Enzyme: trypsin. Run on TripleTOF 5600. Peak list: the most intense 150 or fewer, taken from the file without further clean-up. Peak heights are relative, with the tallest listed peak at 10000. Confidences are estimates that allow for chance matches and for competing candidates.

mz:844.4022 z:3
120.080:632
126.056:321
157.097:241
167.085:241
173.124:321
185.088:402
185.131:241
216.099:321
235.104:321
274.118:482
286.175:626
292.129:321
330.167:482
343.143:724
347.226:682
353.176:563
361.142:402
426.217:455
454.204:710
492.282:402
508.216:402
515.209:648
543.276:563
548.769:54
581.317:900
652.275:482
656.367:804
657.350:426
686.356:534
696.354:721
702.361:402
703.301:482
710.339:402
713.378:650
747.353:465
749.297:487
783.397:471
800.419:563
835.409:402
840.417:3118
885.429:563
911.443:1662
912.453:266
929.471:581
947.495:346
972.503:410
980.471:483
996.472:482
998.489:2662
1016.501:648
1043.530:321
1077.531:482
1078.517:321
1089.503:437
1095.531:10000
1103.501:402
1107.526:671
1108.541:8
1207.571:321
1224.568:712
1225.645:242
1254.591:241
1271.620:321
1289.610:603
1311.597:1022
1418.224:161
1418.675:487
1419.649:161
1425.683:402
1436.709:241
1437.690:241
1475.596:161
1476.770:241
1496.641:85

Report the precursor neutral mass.
It comes to 2530.185 Da, via (m/z − 1.00728) × 3.

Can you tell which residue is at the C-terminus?
K = lysine.

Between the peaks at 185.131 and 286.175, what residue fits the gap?
Spacing 101.044 -> threonine (T), residue mass 101.048.

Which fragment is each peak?
y3 347.226, y6 696.354, y7 783.397, y8 840.417, y9 911.443, y10 998.489, y11 1095.531, y12 1224.568, y13 1311.597, b2 185.131, b3 286.175, b5 543.276, b6 656.367, b7 713.378, b8 800.419, b9 947.495, b10 1107.526, y10-18 980.471, y11-18 1077.531, y11-17 1078.517, y12-17 1207.571, b9-18 929.471, b10-18 1089.503, b12-18 1289.610, b13-18 1418.675, b13-17 1419.649, internal SAG 216.099, internal GSF-18 274.118, internal GSF 292.129, internal LSE 330.167, internal PSAGSD 515.209, immonium F 120.080, y9 isotope 912.453

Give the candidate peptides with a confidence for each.
LATEQLGSFC(cam)LSEPSAGSDSFSLK, probability 99%

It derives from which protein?
Short/branched chain specific acyl-CoA dehydrogenase, mitochondrial (ACADSB, A0A4X1SF08), residues 206 to 229 (not unique: other genes encoding it, 7).

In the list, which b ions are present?
b2, b3, b5, b6, b7, b8, b9 and b10.

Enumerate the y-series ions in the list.
y3, y6, y7, y8, y9, y10, y11, y12 and y13.